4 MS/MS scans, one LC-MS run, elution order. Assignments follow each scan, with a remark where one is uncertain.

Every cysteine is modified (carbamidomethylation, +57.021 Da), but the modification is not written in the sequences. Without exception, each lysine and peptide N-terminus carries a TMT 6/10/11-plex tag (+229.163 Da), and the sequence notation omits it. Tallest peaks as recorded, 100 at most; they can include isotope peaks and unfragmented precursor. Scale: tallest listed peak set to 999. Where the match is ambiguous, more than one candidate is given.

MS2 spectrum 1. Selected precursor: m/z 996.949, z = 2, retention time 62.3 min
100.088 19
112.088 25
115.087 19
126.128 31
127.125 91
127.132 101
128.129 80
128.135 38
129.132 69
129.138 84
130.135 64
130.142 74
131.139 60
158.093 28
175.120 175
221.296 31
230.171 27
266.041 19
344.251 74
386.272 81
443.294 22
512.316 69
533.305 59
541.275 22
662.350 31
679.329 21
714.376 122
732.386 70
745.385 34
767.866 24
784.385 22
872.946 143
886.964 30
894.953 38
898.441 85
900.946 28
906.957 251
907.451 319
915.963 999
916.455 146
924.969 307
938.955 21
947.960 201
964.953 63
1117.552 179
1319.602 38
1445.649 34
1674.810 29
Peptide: RGSSDAAT[Phospho]EM[Oxidation]ESLSAR, probability 0.40; alternatively RGS[Phospho]SDAATEM[Oxidation]ESLSAR, probability 0.40; alternatively RGSS[Phospho]DAATEM[Oxidation]ESLSAR, probability 0.10
Too few site-determining ions to place the modification firmly.
Annotation, assuming the first: 947.960 = prec-H3PO4++; 175.120 = y1+; 714.376 = b5-H2O+; 127.132 = reporter ion; 127.125 = reporter ion; 129.138 = reporter ion; 386.272 = b1+; 128.129 = reporter ion; 130.142 = reporter ion; 732.386 = b5+; 512.316 = b3-H2O+; 129.132 = reporter ion; 130.135 = reporter ion; 964.953 = prec-CH4SO++; 131.139 = reporter ion; 533.305 = y5+; 128.135 = reporter ion; 745.385 = y7-CH4SO+; 126.128 = reporter ion; 662.350 = y6+; 158.093 = y1-NH3+; 230.171 = tag ion; 112.088 = imm. R-NH3; 443.294 = b2+

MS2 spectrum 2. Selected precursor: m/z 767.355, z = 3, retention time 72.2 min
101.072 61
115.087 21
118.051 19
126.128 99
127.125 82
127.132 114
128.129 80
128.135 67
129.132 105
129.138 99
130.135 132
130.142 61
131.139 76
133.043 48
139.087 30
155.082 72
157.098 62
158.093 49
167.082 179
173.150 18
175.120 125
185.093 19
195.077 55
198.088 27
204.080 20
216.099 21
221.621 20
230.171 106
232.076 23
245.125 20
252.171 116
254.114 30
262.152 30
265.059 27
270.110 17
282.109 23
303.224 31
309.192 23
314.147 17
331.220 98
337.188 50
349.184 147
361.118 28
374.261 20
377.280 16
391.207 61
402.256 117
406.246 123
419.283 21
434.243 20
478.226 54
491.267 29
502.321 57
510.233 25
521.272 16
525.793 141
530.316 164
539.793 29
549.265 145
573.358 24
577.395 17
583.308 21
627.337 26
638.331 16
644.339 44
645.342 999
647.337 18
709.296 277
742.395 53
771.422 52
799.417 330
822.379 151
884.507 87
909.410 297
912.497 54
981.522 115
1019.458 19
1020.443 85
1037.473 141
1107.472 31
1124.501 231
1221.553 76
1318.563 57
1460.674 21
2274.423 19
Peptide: TAQDPGIS[Phospho]PSQSLCAESSR, probability 0.99
Molecular formula: C87[13C]4H152N26[15N]O38PS | Calculated mass: 2299.0354 Da | Bond coverage: 18 of 18
Annotation: 645.342 = b4+; 799.417 = b6+; 909.410 = y8+; 709.296 = y6+; 1124.501 = y10+; 167.082 = internal PS-H2O; 530.316 = b3+; 822.379 = y7+; 349.184 = y3+; 549.265 = y5+; 1037.473 = y9+; 130.135 = reporter ion; 175.120 = y1+; 402.256 = b2+; 981.522 = b8-H3PO4+; 127.132 = reporter ion; 230.171 = tag ion; 129.132 = reporter ion; 126.128 = reporter ion; 129.138 = reporter ion; 331.220 = b1+; 884.507 = a7+; 1020.443 = y9-NH3+; 127.125 = reporter ion; 128.129 = reporter ion; 131.139 = reporter ion; 1221.553 = y11+; 155.082 = internal PG; 128.135 = reporter ion; 157.098 = internal PS-CO; 101.072 = imm. Q; 130.142 = reporter ion; 502.321 = a3+; 912.497 = b7+; 478.226 = y4+; 742.395 = b5+; 771.422 = a6+; 158.093 = y1-NH3+; 133.043 = imm. C(cam); 1107.472 = y10-NH3+; 303.224 = a1+; 262.152 = y2+; 361.118 = internal CAE; 265.059 = internal S[Phospho]P; 198.088 = internal SQ-H2O; 627.337 = b4-H2O+; 510.233 = y9-H2O++; 232.076 = internal CA; 216.099 = internal SQ; 1460.674 = b12-H2O+; 245.125 = y2-NH3+; 374.261 = a2+; 204.080 = internal CA-CO; 1019.458 = y9-H2O+; 185.093 = internal PS; 270.110 = internal DPG

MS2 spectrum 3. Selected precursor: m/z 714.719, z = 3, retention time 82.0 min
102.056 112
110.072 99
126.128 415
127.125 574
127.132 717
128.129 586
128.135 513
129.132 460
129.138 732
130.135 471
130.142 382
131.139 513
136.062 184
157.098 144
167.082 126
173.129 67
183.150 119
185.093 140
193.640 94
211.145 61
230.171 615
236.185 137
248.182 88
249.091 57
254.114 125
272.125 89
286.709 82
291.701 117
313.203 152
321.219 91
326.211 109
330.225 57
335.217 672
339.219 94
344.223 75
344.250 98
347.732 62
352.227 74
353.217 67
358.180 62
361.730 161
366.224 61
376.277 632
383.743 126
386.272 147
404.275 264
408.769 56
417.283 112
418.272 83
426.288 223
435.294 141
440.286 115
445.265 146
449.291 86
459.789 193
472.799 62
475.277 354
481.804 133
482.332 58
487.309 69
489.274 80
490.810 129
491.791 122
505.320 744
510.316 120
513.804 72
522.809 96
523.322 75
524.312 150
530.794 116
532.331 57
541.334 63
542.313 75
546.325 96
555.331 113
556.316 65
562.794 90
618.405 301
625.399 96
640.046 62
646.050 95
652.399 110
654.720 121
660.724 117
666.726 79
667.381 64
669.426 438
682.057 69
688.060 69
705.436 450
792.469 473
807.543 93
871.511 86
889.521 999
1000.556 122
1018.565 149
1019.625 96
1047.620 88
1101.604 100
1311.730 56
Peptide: RITS[Phospho]PLM[Oxidation]EPSSIEK, probability 0.65; alternatively RIT[Phospho]SPLM[Oxidation]EPSSIEK, probability 0.35
Too few site-determining ions to place the modification firmly.
Annotation, assuming the first: 889.521 = y6+; 505.320 = y2+; 129.138 = reporter ion; 127.132 = reporter ion; 335.217 = b4-H3PO4++; 376.277 = y1+; 230.171 = tag ion; 128.129 = reporter ion; 127.125 = reporter ion; 128.135 = reporter ion; 131.139 = reporter ion; 792.469 = y5+; 130.135 = reporter ion; 129.132 = reporter ion; 705.436 = y4+; 669.426 = b4-H3PO4+; 126.128 = reporter ion; 130.142 = reporter ion; 618.405 = y3+; 1018.565 = y7+; 386.272 = b1+; 445.265 = y6++; 157.098 = internal PS-CO; 185.093 = internal PS; 167.082 = internal PS-H2O; 383.743 = b5-H3PO4++; 254.114 = internal PSS-H2O; 1000.556 = y7-H2O+; 183.150 = internal PL-CO; 291.701 = b3-H2O++; 440.286 = b6-H3PO4++; 102.056 = imm. E; 1101.604 = y8-CH4SO+; 193.640 = b1++; 562.794 = b7++; 272.125 = internal PSS; 871.511 = y6-H2O+; 489.274 = b6++; 513.804 = b7-H3PO4++; 487.309 = y2-H2O+; 682.057 = prec-H3PO4+++; 358.180 = internal PLM[Oxidation]; 211.145 = internal PL; 482.332 = b2-NH3+

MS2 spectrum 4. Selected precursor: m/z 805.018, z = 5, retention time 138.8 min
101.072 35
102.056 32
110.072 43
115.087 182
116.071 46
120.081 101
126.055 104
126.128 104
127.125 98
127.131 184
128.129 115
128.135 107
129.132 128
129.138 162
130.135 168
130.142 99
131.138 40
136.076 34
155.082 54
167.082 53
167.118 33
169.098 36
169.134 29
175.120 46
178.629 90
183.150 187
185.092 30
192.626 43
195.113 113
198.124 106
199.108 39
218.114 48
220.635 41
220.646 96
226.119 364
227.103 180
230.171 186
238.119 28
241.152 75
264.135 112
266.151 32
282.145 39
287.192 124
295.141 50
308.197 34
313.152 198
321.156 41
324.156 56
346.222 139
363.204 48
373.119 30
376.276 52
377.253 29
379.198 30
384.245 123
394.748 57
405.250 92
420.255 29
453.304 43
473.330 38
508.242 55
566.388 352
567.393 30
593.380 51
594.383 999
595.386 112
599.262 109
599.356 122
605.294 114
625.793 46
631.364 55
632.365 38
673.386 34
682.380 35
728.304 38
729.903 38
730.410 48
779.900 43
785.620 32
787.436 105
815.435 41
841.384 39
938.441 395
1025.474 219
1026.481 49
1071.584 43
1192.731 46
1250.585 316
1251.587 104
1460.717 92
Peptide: GPPLPPPPPLPQSLTASPPPS[Phospho]PEPLPQSPLETCYR, probability 0.40; alternatively GPPLPPPPPLPQSLTAS[Phospho]PPPSPEPLPQSPLETCYR, probability 0.35; alternatively GPPLPPPPPLPQS[Phospho]LTASPPPSPEPLPQSPLETCYR, probability 0.10; alternatively GPPLPPPPPLPQSLT[Phospho]ASPPPSPEPLPQSPLETCYR, probability 0.05
Too few site-determining ions to place the modification firmly.
Annotation, assuming the first: 594.383 = b4+; 938.441 = y7+; 566.388 = a4+; 1250.585 = y10+; 1025.474 = y8+; 313.152 = internal PQS; 230.171 = tag ion; 127.131 = reporter ion; 130.135 = reporter ion; 129.138 = reporter ion; 129.132 = reporter ion; 287.192 = b1+; 384.245 = b2+; 599.356 = internal PPLPPP; 128.129 = reporter ion; 264.135 = internal SPP-H2O; 595.386 = b4+ M+1; 599.262 = y4+; 128.135 = reporter ion; 1251.587 = y10+ M+1; 126.128 = reporter ion; 130.142 = reporter ion; 127.125 = reporter ion; 1460.717 = y12+; 405.250 = internal PPLP; 324.156 = internal PEP; 295.141 = internal PQS-H2O; 1026.481 = y8+ M+1; 625.793 = y10++; 1192.731 = b10+; 175.120 = y1+; 453.304 = a3+; 321.156 = y2-NH3+; 131.138 = reporter ion; 282.145 = internal SPP; 841.384 = y6+; 728.304 = y5+; 101.072 = imm. Q; 308.197 = internal PPL; 136.076 = imm. Y; 102.056 = imm. E; 567.393 = a4+ M+1; 379.198 = internal SPPP

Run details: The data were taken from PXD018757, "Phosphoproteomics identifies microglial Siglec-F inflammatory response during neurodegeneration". Sample species: Mus musculus. Phosphoproteomics of mouse models of neurodegeneration (CK-p25, 5XFAD, Tau P301S) in hippocampus and cortex, compared with wild-type or control mice. TMT-multiplexed peptides were enriched for phosphotyrosine, MAPK/CDK substrate motifs or global phosphopeptides. Sample details: method: TMT labelled, phosphopeptide enrichment, LC-MS/MS. The peptides come from proteins digested with trypsin. Fragmentation: HCD.